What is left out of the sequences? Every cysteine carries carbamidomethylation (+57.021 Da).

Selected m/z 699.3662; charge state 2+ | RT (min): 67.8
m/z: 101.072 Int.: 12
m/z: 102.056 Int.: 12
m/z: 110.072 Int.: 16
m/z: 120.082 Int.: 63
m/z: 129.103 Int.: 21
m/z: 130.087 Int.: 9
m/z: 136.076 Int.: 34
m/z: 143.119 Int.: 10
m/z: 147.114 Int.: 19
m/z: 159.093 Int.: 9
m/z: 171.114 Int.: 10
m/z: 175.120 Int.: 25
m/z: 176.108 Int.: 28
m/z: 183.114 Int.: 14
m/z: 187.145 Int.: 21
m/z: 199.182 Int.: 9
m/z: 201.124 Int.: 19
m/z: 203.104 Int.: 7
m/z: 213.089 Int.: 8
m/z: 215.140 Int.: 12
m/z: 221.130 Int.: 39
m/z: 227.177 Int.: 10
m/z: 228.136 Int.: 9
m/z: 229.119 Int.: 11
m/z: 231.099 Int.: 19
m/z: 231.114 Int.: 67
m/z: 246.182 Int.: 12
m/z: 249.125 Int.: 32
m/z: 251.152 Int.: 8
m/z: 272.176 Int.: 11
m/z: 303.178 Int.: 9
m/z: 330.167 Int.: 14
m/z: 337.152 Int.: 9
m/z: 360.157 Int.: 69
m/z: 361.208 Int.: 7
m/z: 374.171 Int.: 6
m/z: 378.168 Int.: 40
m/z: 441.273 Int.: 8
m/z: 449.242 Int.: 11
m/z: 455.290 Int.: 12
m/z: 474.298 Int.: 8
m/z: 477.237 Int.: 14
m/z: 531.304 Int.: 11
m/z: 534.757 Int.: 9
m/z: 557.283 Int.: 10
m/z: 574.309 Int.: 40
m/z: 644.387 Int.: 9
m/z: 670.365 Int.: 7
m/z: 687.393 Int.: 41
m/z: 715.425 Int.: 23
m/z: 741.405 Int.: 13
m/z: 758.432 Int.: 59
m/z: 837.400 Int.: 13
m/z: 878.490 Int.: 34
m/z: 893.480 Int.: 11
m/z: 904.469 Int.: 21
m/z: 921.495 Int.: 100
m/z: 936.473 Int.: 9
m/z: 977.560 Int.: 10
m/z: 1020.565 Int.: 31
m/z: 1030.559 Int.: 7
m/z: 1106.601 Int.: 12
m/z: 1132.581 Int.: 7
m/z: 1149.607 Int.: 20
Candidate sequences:
1) FTEVYAINR(cit)QR, 65%
2) FTEVYAINRQ(deam)R, 25%
3) FTEVYAIN(deam)RQR, 10%
The peaks do not settle the modification site.
Taxon: Homo sapiens
Observed mass: 1396.718 Da
Assigned peaks (best match):
m/z: 101.072 Int.: 12 Imm-Q
m/z: 102.056 Int.: 12 Imm-E
m/z: 110.072 Int.: 16 unassigned
m/z: 120.082 Int.: 63 Imm-F
m/z: 129.103 Int.: 21 unassigned
m/z: 130.087 Int.: 9 unassigned
m/z: 136.076 Int.: 34 Imm-Y
m/z: 143.119 Int.: 10 unassigned
m/z: 147.114 Int.: 19 unassigned
m/z: 159.093 Int.: 9 unassigned
m/z: 171.114 Int.: 10 unassigned
m/z: 175.120 Int.: 25 y1
m/z: 176.108 Int.: 28 unassigned
m/z: 183.114 Int.: 14 unassigned
m/z: 187.145 Int.: 21 unassigned
m/z: 199.182 Int.: 9 unassigned
m/z: 201.124 Int.: 19 internal EV-CO
m/z: 203.104 Int.: 7 internal TE-CO
m/z: 213.089 Int.: 8 internal TE-H2O
m/z: 215.140 Int.: 12 unassigned
m/z: 221.130 Int.: 39 a2
m/z: 227.177 Int.: 10 unassigned
m/z: 228.136 Int.: 9 internal IN
m/z: 229.119 Int.: 11 internal EV
m/z: 231.099 Int.: 19 internal TE
m/z: 231.114 Int.: 67 b2-H2O
m/z: 246.182 Int.: 12 unassigned
m/z: 249.125 Int.: 32 b2
m/z: 251.152 Int.: 8 unassigned
m/z: 272.176 Int.: 11 unassigned
m/z: 303.178 Int.: 9 y2
m/z: 330.167 Int.: 14 internal TEV
m/z: 337.152 Int.: 9 unassigned
m/z: 360.157 Int.: 69 b3-H2O
m/z: 361.208 Int.: 7 unassigned
m/z: 374.171 Int.: 6 unassigned
m/z: 378.168 Int.: 40 b3
m/z: 441.273 Int.: 8 unassigned
m/z: 449.242 Int.: 11 a4
m/z: 455.290 Int.: 12 unassigned
m/z: 474.298 Int.: 8 unassigned
m/z: 477.237 Int.: 14 b4
m/z: 531.304 Int.: 11 unassigned
m/z: 534.757 Int.: 9 unassigned
m/z: 557.283 Int.: 10 y4-NH3
m/z: 574.309 Int.: 40 y4
m/z: 644.387 Int.: 9 unassigned
m/z: 670.365 Int.: 7 y5-NH3
m/z: 687.393 Int.: 41 y5
m/z: 715.425 Int.: 23 unassigned
m/z: 741.405 Int.: 13 y6-NH3
m/z: 758.432 Int.: 59 y6
m/z: 837.400 Int.: 13 unassigned
m/z: 878.490 Int.: 34 unassigned
m/z: 893.480 Int.: 11 unassigned
m/z: 904.469 Int.: 21 y7-NH3
m/z: 921.495 Int.: 100 y7
m/z: 936.473 Int.: 9 unassigned
m/z: 977.560 Int.: 10 unassigned
m/z: 1020.565 Int.: 31 y8
m/z: 1030.559 Int.: 7 unassigned
m/z: 1106.601 Int.: 12 unassigned
m/z: 1132.581 Int.: 7 y9-NH3
m/z: 1149.607 Int.: 20 y9

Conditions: Source species: Homo sapiens. The sample: material: saliva; clinical group: healthy; fraction: 3. The digestion used trypsin. Fragmentation technique: HCD.